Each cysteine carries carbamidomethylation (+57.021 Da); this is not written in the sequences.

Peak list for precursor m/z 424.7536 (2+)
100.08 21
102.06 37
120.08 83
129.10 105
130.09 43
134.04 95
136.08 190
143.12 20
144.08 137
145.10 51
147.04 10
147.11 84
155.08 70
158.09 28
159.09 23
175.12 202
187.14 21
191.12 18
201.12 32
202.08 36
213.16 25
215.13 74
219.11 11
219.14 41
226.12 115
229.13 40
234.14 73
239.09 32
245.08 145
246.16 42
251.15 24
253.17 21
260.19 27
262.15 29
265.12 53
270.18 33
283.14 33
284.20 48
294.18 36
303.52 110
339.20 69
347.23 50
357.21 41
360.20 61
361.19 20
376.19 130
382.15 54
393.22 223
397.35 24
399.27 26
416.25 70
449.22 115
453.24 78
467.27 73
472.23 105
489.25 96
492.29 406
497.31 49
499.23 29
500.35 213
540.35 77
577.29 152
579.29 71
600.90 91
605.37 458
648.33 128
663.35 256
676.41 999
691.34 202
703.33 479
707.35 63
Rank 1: ATALVFAR
Match probability: 99%
Chemical formula: C39H65N11O10; Source protein: Uncharacterized protein (CHLRE_14g610501v5, A0A2K3CX72); Residues: 121-128; Organism: Chlamydomonas reinhardtii
Fragment assignments: 120.08 immonium F | 145.10 a2+ | 155.08 b2-H2O+ | 158.09 y1-NH3+ | 175.12 y1+ | 191.12 FA-CO internal | 213.16 LV internal | 219.11 FA internal | 226.12 b3-H2O+ | 229.13 y2-NH3+ | 246.16 y2+ | 284.20 ALV internal | 339.20 b4-H2O+ | 357.21 b4+ | 376.19 y3-NH3+ | 393.22 y3+ | 492.29 y4+ | 605.37 y5+ | 676.41 y6+

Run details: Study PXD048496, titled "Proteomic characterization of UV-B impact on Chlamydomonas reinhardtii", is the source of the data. The sample originates from Chlamydomonas reinhardtii. The protease here was trypsin. The data come from Q Exactive HF.